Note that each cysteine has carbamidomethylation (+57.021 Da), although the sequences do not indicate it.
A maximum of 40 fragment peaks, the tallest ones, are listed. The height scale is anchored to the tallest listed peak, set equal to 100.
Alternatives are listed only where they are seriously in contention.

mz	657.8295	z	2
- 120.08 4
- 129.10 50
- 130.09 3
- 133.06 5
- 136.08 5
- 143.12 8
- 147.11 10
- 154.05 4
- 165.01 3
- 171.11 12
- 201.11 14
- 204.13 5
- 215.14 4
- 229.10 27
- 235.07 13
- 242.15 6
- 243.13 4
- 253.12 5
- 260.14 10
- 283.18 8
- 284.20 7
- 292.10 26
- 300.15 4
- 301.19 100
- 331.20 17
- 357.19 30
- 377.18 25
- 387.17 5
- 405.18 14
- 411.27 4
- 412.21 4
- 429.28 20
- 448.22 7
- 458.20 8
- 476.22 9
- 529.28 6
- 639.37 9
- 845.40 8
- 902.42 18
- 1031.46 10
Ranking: {"LGIEGPNTSDPSK": "almost certain"}
Elemental formula: C55H91N15O22
Calculated monoisotopic mass: 1313.6463 Da
Explained intensity: 27%
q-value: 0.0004
Protein match: Coatomer subunit gamma (At4g34450, Q0WW26)
Location: 464-476
Residues whose order the peaks leave open: L1-G2, P6-D10, P11-S12
Peak annotations: 129.10 y1-H2O; 130.09 y1-NH3; 143.12 a2; 147.11 y1; 171.11 b2; 284.20 b3; 331.20 y3; 845.40 y8; 902.42 y9; 1031.46 y10

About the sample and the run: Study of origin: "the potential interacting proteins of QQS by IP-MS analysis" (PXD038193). The sample was sourced from Arabidopsis thaliana. Sample conditions: material: anthers; time: flower stage 12-15; genotype: QQS overexpression (35S:QQS-GFP); extract: anti-GFP immunoprecipitation. Protein cleavage by trypsin. Instrument: LTQ (fragmentation by HCD).